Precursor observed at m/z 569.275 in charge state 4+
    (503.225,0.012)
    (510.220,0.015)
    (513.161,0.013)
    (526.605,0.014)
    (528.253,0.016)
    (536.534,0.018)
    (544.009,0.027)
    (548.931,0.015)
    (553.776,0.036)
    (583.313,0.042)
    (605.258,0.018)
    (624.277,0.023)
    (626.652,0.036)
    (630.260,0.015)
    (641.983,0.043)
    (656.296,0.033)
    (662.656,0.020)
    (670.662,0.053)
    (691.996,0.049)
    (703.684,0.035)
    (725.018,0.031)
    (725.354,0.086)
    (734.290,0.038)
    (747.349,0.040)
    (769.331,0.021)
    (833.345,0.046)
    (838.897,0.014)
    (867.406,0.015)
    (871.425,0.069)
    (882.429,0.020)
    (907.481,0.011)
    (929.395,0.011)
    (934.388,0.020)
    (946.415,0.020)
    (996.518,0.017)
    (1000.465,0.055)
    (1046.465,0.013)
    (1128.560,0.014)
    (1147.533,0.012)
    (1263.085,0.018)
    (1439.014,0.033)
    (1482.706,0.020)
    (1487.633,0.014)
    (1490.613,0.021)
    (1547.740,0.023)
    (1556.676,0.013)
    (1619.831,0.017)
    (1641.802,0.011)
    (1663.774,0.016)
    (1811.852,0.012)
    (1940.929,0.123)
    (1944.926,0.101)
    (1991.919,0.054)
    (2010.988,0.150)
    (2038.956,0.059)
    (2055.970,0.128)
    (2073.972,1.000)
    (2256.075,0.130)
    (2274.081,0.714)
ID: TVEM(ox)RDGEVIKESKQEHKD [near certain]
Mods: oxidation on M4
Chemical formula: C93H156N28O36S
Monoisotopic mass: 2273.0958 Da
Backbone bonds with an ion: 9 of 18
Protein match: Glial fibrillary acidic protein (Gfap, P47819)
Residues: 410-428
Organism: Rattus norvegicus
Stretches of unproven order: M4-R5, D6-E8, V9-I10, S13-K14, Q15-D19
Peak labels: [(656.296, "y5+"), (871.425, "y7+"), (1000.465, "y8+"), (1128.560, "y9+"), (1641.802, "y14+"), (1944.926, "y16+"), (2073.972, "y17+"), (691.996, "y17+++"), (725.018, "y18+++"), (544.009, "y18++++"), (934.388, "b8+"), (510.220, "y4-H2O+"), (2055.970, "y17-H2O+"), (2274.081, "p+")]

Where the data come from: Source organism: Rattus norvegicus. Conditions of this sample: material: striatal slice releasate; extract: C18 microbead capture. The peptides under study were measured in the absence of a protease digestion step. Which instrument? timsTOF Pro 2.